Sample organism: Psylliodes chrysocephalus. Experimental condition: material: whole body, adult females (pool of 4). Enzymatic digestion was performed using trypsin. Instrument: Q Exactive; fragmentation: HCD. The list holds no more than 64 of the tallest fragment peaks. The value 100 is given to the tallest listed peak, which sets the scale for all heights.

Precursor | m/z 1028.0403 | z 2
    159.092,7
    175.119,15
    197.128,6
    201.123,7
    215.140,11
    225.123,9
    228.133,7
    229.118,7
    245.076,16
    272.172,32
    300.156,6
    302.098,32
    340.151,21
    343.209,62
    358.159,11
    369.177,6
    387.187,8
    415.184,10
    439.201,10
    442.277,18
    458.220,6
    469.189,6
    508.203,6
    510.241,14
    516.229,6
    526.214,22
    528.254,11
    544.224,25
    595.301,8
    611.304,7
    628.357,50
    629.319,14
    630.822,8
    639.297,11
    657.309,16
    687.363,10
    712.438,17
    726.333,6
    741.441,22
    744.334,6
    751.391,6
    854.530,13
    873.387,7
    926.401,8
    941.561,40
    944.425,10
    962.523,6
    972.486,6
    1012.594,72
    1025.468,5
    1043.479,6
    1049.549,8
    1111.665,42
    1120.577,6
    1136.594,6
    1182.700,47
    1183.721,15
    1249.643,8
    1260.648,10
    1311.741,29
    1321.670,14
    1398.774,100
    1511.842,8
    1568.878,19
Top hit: ELDEGISEAVASLIWVAPR
Confidence in the match: very high
Calculated monoisotopic mass: 2054.0684 Da | Explained intensity: 80% | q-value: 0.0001 | Protein: IST1 homolog (PSYICH_LOCUS7386, A0A9P0GAC5) | Protein positions: 91-109 | Organism: Psylliodes chrysocephalus | Order not shown by the fragments: E1-D3
Fragment ions: imm(W) (159.09), y1 (175.12), internal IS (201.12), a2 (215.14), b2-18 (225.12), internal LD (229.12), internal DE (245.08), y2 (272.17), internal EGI (300.16), internal DEG (302.10), b3-18 (340.15), y3 (343.21), b3 (358.16), internal EGIS (387.19), internal LDEG (415.18), y4 (442.28), b4-18 (469.19), a5 (516.23), b5-18 (526.21), b5 (544.22), y5 (628.36), a6 (629.32), b6-18 (639.30), b6 (657.31), b7-18 (726.33), y6 (741.44), b7 (744.33), y7 (854.53), b8 (873.39), b9-18 (926.40), y8 (941.56), b9 (944.43), y9 (1012.59), b10-18 (1025.47), b10 (1043.48), y10 (1111.67), y11 (1182.70), y12 (1311.74), y13 (1398.77), y15 (1568.88)